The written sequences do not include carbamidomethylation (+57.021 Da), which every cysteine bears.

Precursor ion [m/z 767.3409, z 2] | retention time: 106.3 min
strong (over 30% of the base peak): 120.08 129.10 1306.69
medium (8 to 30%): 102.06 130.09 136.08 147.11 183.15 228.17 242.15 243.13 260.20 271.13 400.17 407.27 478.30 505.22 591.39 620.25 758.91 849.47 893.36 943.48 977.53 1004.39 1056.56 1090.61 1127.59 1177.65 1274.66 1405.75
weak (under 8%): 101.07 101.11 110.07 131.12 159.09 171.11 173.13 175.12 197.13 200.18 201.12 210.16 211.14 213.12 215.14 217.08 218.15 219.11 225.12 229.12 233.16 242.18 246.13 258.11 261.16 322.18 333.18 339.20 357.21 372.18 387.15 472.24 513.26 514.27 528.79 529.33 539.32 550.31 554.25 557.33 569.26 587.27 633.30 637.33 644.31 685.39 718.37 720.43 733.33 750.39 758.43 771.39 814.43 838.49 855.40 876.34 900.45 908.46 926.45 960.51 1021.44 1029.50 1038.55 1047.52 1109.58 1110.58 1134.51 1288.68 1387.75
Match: [Formyl]-ELELQCLDGDDAK, 85%
PTMs: formylation on the N-terminus
Monoisotopic mass: 1532.6665 Da
Intensity explained: 37%
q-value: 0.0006
Protein's organism: Mus musculus
Observed mass: 1532.667 Da
Order not shown by the fragments: E1-L2, G9-D10
Peak assignments:
y1	147.11
y2	218.15
y3	333.18
y5	505.22
y6	620.25
y7	733.33
y8	893.36
y10	1134.51
b2	271.13
b3	400.17
b4	513.26
y1-H2O	129.10
y1-NH3	130.09
y2-NH3	201.12
y8-NH3	876.34
y9-NH3	1004.39
a2	243.13
a3	372.18
imm. Q	101.07
imm. K	101.11
imm. E	102.06

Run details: Origin (species): Mus musculus. The sample: genotype: wild type; material: lung; extract: integral membrane fraction (carbonate-extracted); time: adult. Digest: trypsin.